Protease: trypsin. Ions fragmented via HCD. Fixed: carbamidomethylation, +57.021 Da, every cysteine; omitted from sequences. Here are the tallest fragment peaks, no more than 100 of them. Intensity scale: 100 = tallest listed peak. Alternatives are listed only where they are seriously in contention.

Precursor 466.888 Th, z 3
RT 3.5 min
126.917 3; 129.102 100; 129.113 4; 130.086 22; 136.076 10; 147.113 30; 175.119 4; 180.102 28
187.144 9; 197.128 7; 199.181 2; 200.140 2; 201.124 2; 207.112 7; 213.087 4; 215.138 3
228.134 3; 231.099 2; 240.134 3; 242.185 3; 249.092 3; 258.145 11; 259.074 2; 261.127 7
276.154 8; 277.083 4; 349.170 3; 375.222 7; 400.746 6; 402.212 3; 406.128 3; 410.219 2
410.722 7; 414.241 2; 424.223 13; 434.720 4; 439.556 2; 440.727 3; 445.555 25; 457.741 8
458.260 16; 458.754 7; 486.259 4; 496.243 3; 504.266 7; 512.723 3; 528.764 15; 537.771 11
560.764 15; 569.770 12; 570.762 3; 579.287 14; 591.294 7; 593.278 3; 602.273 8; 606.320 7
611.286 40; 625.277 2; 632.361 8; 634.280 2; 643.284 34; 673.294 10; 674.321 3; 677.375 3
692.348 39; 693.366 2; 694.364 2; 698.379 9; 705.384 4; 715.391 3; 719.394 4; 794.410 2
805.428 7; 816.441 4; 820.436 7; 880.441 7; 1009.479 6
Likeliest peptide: IM[+15.9949]EETM[+15.9949]KEVEK
Probability correct: 0.99
Runners-up: nothing close
Formula: C57H99N13O23S2 | Stretches of unproven order: T5-M6
Labelled peaks:
  129.102 y1-H2O
  130.086 y1-NH3
  147.113 y1
  197.128 b2-CH4SO
  258.145 y2-H2O
  261.127 b2
  276.154 y2
  375.222 y3
  406.128 internal M[+15.9949]EE
  440.727 y7++
  445.555 p-CH4SO+++
  486.259 y4-H2O
  496.243 y8-H2O++
  504.266 y4
  512.723 b8++
  537.771 y9-CH4SO++
  560.764 y9-H2O++
  569.770 y9++
  611.286 y10-CH4SO++
  632.361 y5
  634.280 y10-H2O++
  643.284 y10++
  816.441 y7-CH4SO
  880.441 y7
  1009.479 y8